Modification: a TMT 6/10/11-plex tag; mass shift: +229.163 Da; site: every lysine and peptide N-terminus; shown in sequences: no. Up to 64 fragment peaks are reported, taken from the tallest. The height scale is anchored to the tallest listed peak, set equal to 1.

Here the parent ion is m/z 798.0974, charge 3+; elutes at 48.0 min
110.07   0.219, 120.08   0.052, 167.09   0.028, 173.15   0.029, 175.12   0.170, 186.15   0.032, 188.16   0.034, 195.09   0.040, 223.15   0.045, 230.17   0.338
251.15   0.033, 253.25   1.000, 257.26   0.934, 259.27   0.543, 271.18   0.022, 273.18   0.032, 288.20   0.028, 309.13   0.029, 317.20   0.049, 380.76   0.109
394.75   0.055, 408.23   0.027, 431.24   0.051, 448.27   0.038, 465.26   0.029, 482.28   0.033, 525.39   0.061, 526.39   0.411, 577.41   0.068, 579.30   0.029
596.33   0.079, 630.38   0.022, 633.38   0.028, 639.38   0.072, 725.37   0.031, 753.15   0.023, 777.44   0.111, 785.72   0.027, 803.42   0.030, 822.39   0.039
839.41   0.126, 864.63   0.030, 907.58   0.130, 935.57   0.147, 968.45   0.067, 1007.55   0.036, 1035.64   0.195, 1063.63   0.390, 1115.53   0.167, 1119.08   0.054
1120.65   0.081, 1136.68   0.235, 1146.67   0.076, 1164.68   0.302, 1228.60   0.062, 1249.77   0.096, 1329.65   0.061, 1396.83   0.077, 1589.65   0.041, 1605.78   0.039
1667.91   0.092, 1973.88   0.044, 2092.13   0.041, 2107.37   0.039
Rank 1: SNKFQTLFENENGHIR
Assignment confidence: 99%
Monoisotopic mass: 2391.2701 Da | Mass error: +0.1 ppm | Intensity explained: 46% | Cleavages seen: 14 of 15 | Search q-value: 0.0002
Assignments:
175.12: y1
288.20: y2
482.28: y4
596.33: y5
725.37: y6
839.41: y7
968.45: y8
1115.53: y9
1228.60: y10
1329.65: y11
317.20: b1
431.24: b2
394.75: b3²⁺
935.57: b4
1063.63: b5
1164.68: b6
639.38: b7²⁺
777.44: b9²⁺
1667.91: b10
271.18: y2-NH3
408.23: y3-NH3
465.26: y4-NH3
579.30: y5-NH3
822.39: y7-NH3
1146.67: b6-H2O
630.38: b7-H2O²⁺
907.58: a4
1035.64: a5
1136.68: a6
309.13: NGH internal
110.07: imm(H)
120.08: imm(F)
230.17: intact tag

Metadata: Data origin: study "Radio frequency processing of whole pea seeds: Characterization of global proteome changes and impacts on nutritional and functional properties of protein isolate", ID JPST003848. Sample: Lathyrus oleraceus subsp. oleraceus. Sample details: material: seed protein isolate. The digestion used trypsin. Instrument for these spectra: Q Exactive.